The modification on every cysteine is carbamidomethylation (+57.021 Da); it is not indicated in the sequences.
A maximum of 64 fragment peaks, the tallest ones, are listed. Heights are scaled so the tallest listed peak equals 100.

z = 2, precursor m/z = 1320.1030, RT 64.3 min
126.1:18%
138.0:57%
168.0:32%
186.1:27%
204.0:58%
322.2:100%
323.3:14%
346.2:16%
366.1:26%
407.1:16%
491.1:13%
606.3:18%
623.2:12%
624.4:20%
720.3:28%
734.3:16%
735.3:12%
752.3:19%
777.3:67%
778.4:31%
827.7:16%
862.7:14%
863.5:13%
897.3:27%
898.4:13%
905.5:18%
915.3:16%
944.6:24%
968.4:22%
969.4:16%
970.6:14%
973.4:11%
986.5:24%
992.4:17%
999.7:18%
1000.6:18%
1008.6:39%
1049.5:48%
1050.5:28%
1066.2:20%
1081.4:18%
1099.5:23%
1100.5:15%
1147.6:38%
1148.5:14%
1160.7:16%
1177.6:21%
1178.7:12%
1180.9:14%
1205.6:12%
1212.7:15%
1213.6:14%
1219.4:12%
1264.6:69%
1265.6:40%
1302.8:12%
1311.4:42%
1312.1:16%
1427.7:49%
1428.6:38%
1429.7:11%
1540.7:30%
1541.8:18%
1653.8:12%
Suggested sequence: ETDYDQYALLYSQGSKGPGEDFR [0.99]
Formula: C116H167N29O42; Monoisotopic mass: 2638.1823 Da; Error: +3.4 ppm; Intensity explained: 66%; Taxon: Homo sapiens; Neutral mass: 2638.191 Da; Specificity: one end was not made by the enzyme
Annotation:
  322.2 y2
  1264.6 y12
  777.3 y7
  1427.7 y13
  1049.5 y10
  1311.4 prec-H2O²⁺
  1265.6 y12 13C
  1008.6 y18²⁺
  1147.6 y20²⁺
  1428.6 y13 13C
  778.4 y7 13C
  1540.7 y14
  720.3 y6
  1050.5 y10 13C
  897.3 b7-H2O
  986.5 b8
  944.6 y17²⁺
  1099.5 b9
  968.4 b8-H2O
  1177.6 y11
  1066.2 y19²⁺
  752.3 b6
  1081.4 b9-H2O
  999.7 y18-H2O²⁺
  606.3 y5-NH3 or b5-H2O
  905.5 y8
  1541.8 y14 13C
  992.4 y9
  346.2 b3
  915.3 b7
  734.3 b6-H2O
  1100.5 b9 13C
  491.1 b4-H2O
  1653.8 y15
  623.2 y5
  1178.7 y11 13C

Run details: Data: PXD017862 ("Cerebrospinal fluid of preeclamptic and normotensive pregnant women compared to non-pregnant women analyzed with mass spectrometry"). Sample organism: Homo sapiens. Sample conditions: material: cerebrospinal fluid. The protein sample was treated with trypsin for digestion. For these measurements the instrument was Orbitrap Fusion Lumos and fragmentation was done by HCD. Fragment masses are of low resolution, good to about 0.5 m/z.